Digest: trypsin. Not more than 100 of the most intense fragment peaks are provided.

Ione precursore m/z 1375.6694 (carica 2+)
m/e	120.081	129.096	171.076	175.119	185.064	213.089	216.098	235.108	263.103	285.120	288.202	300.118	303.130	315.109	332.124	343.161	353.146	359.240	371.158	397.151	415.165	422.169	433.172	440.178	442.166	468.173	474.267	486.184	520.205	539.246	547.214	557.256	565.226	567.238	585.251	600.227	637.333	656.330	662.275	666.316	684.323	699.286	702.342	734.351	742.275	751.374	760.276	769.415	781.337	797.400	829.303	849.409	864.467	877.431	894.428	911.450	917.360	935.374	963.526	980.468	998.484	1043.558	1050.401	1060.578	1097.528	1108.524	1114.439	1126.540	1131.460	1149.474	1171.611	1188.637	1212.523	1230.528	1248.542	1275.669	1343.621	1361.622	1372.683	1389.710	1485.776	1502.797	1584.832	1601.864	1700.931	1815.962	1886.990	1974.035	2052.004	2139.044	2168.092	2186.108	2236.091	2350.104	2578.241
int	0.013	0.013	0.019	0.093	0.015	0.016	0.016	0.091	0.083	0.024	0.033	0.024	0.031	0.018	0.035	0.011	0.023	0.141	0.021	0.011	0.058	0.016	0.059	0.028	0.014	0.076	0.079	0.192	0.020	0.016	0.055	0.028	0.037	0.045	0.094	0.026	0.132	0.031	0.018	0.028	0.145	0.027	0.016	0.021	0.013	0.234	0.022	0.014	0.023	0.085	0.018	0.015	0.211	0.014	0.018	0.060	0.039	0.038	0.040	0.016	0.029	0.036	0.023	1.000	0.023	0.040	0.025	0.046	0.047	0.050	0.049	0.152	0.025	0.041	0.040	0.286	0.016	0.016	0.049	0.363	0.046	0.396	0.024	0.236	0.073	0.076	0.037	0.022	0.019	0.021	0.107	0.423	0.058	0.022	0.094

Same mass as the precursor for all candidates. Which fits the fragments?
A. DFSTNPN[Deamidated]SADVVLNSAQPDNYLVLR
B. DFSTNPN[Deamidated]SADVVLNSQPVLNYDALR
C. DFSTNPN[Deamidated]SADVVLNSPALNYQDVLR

B = DFSTNPN[Deamidated]SADVVLNSQPVLNYDALR. Matching the b and y ions to the spectrum gives 20 for A, 26 for B and 20 for C.

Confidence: confident
Labelled peaks: 175.119 = y1+; 288.202 = y2+; 359.240 = y3+; 474.267 = y4+; 637.333 = y5+; 751.374 = y6+; 963.526 = y8+; 1060.578 = y9+; 1188.637 = y10+; 1275.669 = y11+; 1389.710 = y12+; 1502.797 = y13+; 1601.864 = y14+; 1700.931 = y15+; 1815.962 = y16+; 1886.990 = y17+; 1974.035 = y18+; 2186.108 = y20+; 263.103 = b2+; 565.226 = b5+; 662.275 = b6+; 935.374 = b9+; 1050.401 = b10+; 1149.474 = b11+; 1248.542 = b12+; 1361.622 = b13+; 734.351 = y6-NH3+; 1043.558 = y9-NH3+; 1171.611 = y10-NH3+; 1372.683 = y12-NH3+; 1485.776 = y13-NH3+; 1584.832 = y14-NH3+; 2168.092 = y20-H2O+; 332.124 = b3-H2O+; 433.172 = b4-H2O+; 547.214 = b5-H2O+; 760.276 = b7-NH3+; 917.360 = b9-H2O+; 1131.460 = b11-H2O+; 1230.528 = b12-H2O+; 1343.621 = b13-H2O+; 235.108 = a2+; 213.089 = int. PN[Deamidated]; 216.098 = int. TN; 285.120 = int. STN-H2O; 300.118 = int. PN[Deamidated]S; 303.130 = int. STN; 371.158 = int. PN[Deamidated]SA; 486.184 = int. PN[Deamidated]SAD; 585.251 = int. PN[Deamidated]SADV; 702.342 = int. PVLNYD; 120.081 = immonium F